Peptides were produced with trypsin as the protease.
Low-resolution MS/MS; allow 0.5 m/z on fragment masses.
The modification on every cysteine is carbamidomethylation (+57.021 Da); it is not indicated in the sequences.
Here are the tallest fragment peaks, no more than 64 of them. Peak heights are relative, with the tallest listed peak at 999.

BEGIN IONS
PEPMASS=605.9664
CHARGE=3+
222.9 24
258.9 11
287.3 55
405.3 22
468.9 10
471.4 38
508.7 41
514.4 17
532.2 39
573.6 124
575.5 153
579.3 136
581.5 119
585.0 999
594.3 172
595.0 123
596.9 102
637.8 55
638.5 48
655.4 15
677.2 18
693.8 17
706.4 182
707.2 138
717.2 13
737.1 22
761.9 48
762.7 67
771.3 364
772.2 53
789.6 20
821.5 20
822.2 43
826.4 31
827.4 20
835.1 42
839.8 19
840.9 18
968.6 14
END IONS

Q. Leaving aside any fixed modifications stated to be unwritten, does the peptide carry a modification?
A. Yes, report oxidation on M1.

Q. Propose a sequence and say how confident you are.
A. M[Oxidation]QEHIVCLTDEIRR
Confidence: 99%

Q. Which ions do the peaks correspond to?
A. y3(2+) = 222.9, y4(2+) = 287.3, b3 = 405.3, y11(3+) = 471.4, y4 = 573.6, y9(2+) = 581.5, y10(2+) = 637.8, y11(2+) = 706.4, y12-18(2+) = 761.9, y12(2+) = 771.3, y6 = 789.6, y13(2+) = 835.1